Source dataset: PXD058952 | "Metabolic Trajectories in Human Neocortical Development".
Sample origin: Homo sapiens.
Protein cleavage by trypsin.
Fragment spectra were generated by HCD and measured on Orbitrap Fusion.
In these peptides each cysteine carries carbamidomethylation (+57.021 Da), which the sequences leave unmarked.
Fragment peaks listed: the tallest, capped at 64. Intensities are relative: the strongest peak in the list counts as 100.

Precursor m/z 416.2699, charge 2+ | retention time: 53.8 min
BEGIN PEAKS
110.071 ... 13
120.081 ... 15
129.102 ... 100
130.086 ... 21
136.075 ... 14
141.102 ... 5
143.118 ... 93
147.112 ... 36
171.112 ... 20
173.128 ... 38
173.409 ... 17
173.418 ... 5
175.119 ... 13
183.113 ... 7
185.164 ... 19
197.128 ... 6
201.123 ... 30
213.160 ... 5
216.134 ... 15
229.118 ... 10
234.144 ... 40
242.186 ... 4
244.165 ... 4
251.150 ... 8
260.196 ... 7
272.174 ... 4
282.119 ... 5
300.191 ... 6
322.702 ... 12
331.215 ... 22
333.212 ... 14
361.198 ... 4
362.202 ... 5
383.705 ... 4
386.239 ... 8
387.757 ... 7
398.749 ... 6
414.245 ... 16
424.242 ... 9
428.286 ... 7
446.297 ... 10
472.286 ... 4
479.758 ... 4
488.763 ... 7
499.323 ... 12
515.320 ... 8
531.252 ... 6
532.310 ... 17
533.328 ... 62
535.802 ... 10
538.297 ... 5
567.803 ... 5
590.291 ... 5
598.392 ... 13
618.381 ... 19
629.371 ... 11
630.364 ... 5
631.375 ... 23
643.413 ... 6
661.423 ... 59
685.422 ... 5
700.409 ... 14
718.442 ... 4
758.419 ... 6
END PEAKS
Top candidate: GLKSLVSK
Reliability: possible, 50%
Could also be: GIKSLVSK - possible, 50%
Mass alone cannot separate the I and L versions.
Precursor neutral mass: 830.525 Da
Fragment ions, assuming the first: y1-18 at 129.102, y1-17 at 130.086, a2 at 143.118, y1 at 147.112, b2 at 171.112, SL-28 internal at 173.128, SL-18 internal at 183.113, LV-28 internal at 185.164, SL internal at 201.123, LV internal at 213.160, y2-18 at 216.134, y2 at 234.144, LK internal at 242.186, SLV internal at 300.191, y6-17^2 at 322.702, y6^2 at 331.215, y3 at 333.212, b4 at 386.239, y7^2 at 387.757, y4-18 at 428.286, y4 at 446.297, b5 at 499.323, y5-18 at 515.320, y5 at 533.328, b6 at 598.392, y6-18 at 643.413, y6 at 661.423, b7 at 685.422